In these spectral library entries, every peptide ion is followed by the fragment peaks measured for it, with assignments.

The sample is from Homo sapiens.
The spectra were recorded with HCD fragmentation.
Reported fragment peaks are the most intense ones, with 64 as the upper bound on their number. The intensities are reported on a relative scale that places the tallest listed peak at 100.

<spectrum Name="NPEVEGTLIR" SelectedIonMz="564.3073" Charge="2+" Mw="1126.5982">
<mz_array>125.071 129.103 158.093 159.113 175.119 177.066 183.113 184.108 185.092 187.108 195.076 196.061 199.108 201.123 211.108 212.103 213.087 218.092 227.102 236.103 246.088 264.098 271.177 282.109 288.096 288.203 306.108 307.091 318.145 323.135 324.118 326.171 336.155 341.145 355.198 378.166 383.195 395.193 401.286 423.188 440.214 471.823 493.193 498.280 502.336 507.286 512.279 538.277 538.774 541.345 546.785 547.283 552.230 559.356 670.388 688.398 751.449 770.451 787.467 829.556 898.500 916.509 926.496 942.631</mz_array>
<intensity_array>3 5 3 8 23 3 8 6 4 4 45 3 16 4 3 31 6 3 29 3 3 4 5 8 3 10 21 18 5 10 33 9 22 22 3 3 3 4 10 7 5 3 3 5 10 17 6 4 4 5 5 11 3 100 21 94 5 3 98 4 26 30 3 5</intensity_array>
<ion>"" "" "y1-17" "" "y1" "" "" "a2" "" "" "b2-17" "" "int PE-28" "" "" "b2" "" "" "int PE" "" "" "" "y2-17" "" "" "y2" "" "" "" "b3-18" "b3-17" "int PEV" "" "b3" "" "" "" "" "y3" "b4-17" "b4" "" "" "y9-18^2" "y4" "y9^2" "" "" "" "y5-18" "" "" "b5-17" "y5" "y6-18" "y6" "" "" "y7" "" "y8-18" "y8" "" ""</ion>
</spectrum>
Confidence in the match: 0.99

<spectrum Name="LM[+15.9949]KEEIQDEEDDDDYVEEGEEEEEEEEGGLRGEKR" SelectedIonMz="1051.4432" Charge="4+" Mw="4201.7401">
<mz_array>102.055 112.050 136.061 136.075 175.118 180.100 241.080 244.093 245.075 259.091 303.211 318.146 329.191 330.059 335.212 566.759 647.303 688.800 759.349 759.861 760.387 823.875 853.326 861.336 888.422 888.895 920.865 926.884 928.857 929.368 943.354 943.870 952.925 981.434 983.405 1006.496 1036.935 1037.457 1045.955 1047.931 1093.438 1101.476 1102.456 1106.762 1110.475 1133.479 1143.439 1143.794 1160.010 1161.995 1191.489 1241.542 1248.008 1299.046 1299.572 1357.045 1376.574 1414.586 1415.064 1471.552 1472.100 1472.579 1496.554 1537.089</mz_array>
<intensity_array>16 10 14 12 14 10 10 9 10 15 10 7 15 4 12 7 10 4 7 8 18 16 8 17 17 11 6 6 11 15 7 8 14 69 9 4 8 12 42 7 7 17 13 4 100 8 4 6 43 9 12 23 6 12 13 10 7 13 8 7 12 10 4 8</intensity_array>
<ion>"imm(E)" "" "" "imm(Y)" "y1" "" "int EE-18" "int QD" "int DE" "int EE" "y2" "" "" "" "" "b9^2" "b5" "b11^2" "y13^2" "" "b6" "y14^2" "" "b14^2" "" "" "" "" "" "" "" "" "y16^2" "y17^2" "b16-18^2" "" "y18-18^2" "y18-17^2" "y18^2" "b17-18^2" "" "y19-18^2" "" "" "y19^2" "" "" "" "y20^2" "" "" "y21^2" "" "y22^2" "" "" "b11" "" "" "" "" "b24^2" "" "b25^2"</ion>
</spectrum>
Confidence in the match: 0.99

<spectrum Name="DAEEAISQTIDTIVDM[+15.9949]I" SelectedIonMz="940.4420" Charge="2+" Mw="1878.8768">
<mz_array>159.076 159.091 182.045 187.071 201.087 215.139 233.132 246.043 259.092 263.069 279.137 298.103 312.118 312.155 316.114 330.129 330.165 362.137 369.140 376.153 387.150 394.164 401.164 411.227 412.220 413.204 427.145 429.239 430.233 445.156 471.169 475.222 488.198 493.232 498.182 516.193 526.291 545.253 584.253 601.281 606.318 610.282 611.267 628.292 629.277 643.365 646.303 691.291 707.361 716.307 723.365 724.360 741.376 758.393 759.386 804.380 840.444 858.456 927.403 945.412 1040.489 1187.613 1256.560 1274.567</mz_array>
<intensity_array>16 6 32 30 16 23 10 14 17 53 42 8 10 16 35 37 23 29 7 8 8 46 8 8 8 9 13 14 7 33 9 10 9 25 16 100 12 7 6 8 8 8 9 14 44 7 10 6 7 11 13 6 23 8 13 7 9 7 20 14 13 8 10 6</intensity_array>
<ion>"a2" "" "" "b2" "int AE" "y2-64" "" "" "int EE" "int DM[+15.9949]" "y2" "b3-18" "int AEE-18" "" "b3" "int AEE" "y3-64" "int VDM[+15.9949]" "" "y3-18" "" "y3" "int AEEA" "" "" "" "b4-18" "" "int ISQT" "b4" "" "y4-18" "a5" "y4" "b5-18" "b5" "" "" "" "a6" "y5" "" "b6-18" "" "b6" "y6-64" "" "" "y6" "b7" "" "" "" "y7-64" "" "y7-18" "" "" "b9-18" "b9" "b10-18" "y11-64" "b12-18" "b12"</ion>
</spectrum>
Confidence in the match: 0.99